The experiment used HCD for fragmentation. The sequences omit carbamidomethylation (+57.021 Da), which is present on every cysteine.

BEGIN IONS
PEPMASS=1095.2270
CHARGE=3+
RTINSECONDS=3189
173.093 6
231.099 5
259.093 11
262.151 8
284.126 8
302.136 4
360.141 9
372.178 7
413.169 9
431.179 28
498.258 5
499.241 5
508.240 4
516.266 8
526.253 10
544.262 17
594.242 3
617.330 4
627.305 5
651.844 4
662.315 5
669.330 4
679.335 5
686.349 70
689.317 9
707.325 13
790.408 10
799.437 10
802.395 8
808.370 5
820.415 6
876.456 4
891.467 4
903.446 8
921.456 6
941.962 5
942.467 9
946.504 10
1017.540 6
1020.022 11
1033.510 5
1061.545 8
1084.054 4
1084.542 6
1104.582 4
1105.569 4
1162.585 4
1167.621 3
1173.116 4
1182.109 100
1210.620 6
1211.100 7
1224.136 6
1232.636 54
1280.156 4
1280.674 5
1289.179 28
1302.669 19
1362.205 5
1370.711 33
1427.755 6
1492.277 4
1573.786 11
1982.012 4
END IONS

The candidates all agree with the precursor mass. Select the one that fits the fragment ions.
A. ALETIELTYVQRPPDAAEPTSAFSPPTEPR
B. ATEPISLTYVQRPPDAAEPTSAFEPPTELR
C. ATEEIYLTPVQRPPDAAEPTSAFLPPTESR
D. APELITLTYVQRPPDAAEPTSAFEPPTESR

C (ATEEIYLTPVQRPPDAAEPTSAFLPPTESR). Ion matches (b and y): 0 for A, 2 for B, 25 for C and 3 for D.

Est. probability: 99%
Labelled peaks: b_2 173.093, internal TE 231.099, internal EE 259.093, y_2 262.151, b_3-H2O 284.126, b_3 302.136, internal TEE 360.141, internal EEI 372.178, b_4-H2O 413.169, b_4 431.179, a_5 516.266, b_5-H2O 526.253, b_5 544.262, internal PTSAFL 617.330, y_12^2 651.844, y_6-NH3 669.330, a_6 679.335, y_6 686.349, b_6-H2O 689.317, b_6 707.325, y_7 799.437, b_7-H2O 802.395, b_7 820.415, b_16^2 891.467, b_8-H2O 903.446, b_8 921.456, y_18^2 941.962, y_18^2+i 942.467, y_8 946.504, y_9 1017.540, y_19^2 1020.022, y_20^2 1084.054, y_10 1104.582, y_22-H2O^2 1173.116, y_22^2 1182.109, y_23-NH3^2 1224.136, y_23^2 1232.636, y_24-H2O^2 1280.156, y_24-NH3^2 1280.674, y_24^2 1289.179, y_12 1302.669, y_25-NH3^2 1362.205, y_25^2 1370.711, y_15 1573.786, b_18 1982.012